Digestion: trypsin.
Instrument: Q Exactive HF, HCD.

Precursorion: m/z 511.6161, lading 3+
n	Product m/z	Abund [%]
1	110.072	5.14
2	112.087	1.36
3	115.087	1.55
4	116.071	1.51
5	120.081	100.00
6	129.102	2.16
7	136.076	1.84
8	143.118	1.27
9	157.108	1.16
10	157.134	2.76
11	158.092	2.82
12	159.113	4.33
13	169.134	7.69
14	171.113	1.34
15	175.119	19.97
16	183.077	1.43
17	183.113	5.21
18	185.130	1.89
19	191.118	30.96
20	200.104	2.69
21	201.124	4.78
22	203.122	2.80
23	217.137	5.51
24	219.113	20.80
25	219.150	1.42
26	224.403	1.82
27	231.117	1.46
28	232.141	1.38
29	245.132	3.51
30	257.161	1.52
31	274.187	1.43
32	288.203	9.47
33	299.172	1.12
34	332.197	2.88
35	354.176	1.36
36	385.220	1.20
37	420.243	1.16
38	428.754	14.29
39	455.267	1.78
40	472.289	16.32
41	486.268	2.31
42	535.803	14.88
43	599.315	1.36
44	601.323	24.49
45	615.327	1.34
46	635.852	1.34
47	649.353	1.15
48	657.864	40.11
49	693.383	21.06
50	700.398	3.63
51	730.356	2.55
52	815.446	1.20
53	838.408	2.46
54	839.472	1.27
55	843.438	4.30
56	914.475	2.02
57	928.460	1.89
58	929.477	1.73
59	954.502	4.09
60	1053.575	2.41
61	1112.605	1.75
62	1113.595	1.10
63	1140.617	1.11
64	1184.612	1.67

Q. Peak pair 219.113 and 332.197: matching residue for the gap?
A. Difference 113.084, in line with leucine or isoleucine (L/I) (residue mass 113.084).

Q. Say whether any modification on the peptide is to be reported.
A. None.

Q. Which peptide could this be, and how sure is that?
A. FALMVDRVEPTVR (firm, 98%)

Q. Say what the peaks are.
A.
175.119	y1+
274.187	y2+
472.289	y4+
700.398	y6+
428.754	y7++
486.268	y8++
535.803	y9++
657.864	y11++
693.383	y12++
219.113	b2+
332.197	b3+
157.108	y1-H2O+
158.092	y1-NH3+
257.161	y2-NH3+
455.267	y4-NH3+
839.472	y7-NH3+
420.243	y7-NH3++
954.502	y8-NH3+
1053.575	y9-NH3+
1184.612	y10-NH3+
649.353	y11-NH3++
191.118	a2+
157.134	AL-CO internal
183.113	TV-H2O internal
185.130	AL internal
201.124	TV internal
203.122	MV-CO internal
217.137	LM-CO internal
231.117	MV internal
245.132	LM internal
385.220	RVE internal
112.087	immonium R-NH3
120.081	immonium F